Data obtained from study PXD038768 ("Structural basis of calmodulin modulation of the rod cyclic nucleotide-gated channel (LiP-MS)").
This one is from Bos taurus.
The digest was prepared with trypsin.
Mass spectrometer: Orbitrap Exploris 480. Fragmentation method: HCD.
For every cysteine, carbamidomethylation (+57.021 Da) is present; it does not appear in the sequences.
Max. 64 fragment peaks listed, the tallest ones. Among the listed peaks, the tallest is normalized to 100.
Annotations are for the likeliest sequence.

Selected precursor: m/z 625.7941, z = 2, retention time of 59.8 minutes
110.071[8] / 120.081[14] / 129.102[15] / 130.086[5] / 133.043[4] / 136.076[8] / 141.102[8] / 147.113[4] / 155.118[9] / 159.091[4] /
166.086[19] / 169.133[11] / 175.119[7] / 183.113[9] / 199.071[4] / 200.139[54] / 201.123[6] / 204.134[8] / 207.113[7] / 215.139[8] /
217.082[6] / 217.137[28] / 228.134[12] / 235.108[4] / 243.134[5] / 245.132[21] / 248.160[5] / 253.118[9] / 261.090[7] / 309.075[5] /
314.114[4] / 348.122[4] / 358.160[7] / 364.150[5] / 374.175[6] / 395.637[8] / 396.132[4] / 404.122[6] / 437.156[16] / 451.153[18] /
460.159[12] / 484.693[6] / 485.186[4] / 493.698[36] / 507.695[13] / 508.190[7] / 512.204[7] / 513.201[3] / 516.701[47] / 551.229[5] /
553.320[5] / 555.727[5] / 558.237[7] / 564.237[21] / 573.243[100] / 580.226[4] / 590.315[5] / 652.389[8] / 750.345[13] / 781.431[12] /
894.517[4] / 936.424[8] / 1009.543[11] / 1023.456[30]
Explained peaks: y1 +K 147.11, y2 +T 248.16, y5 +DQV 590.32, y6 +C 750.35, y7 +W 936.42, y8 +S 1023.46, b2 +NI 228.13, y1-H2O 129.10, y1-NH3 130.09, a2 200.14, immonium C(cam) 133.04, immonium W 159.09
Best candidate: NISWCDQVTK - 90%
Modified residues: only the fixed ones; Share of listed intensity explained: 21%; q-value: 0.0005; Protein match: F-box/LRR-repeat protein 20 (FBXL20, Q58DG6); Location: 175-184; Species: Bos taurus; Neutral mass: 1249.574 Da; Peptide ends: one end was not made by the enzyme; Order not fixed by the main ion series: N1-I2, D6-V8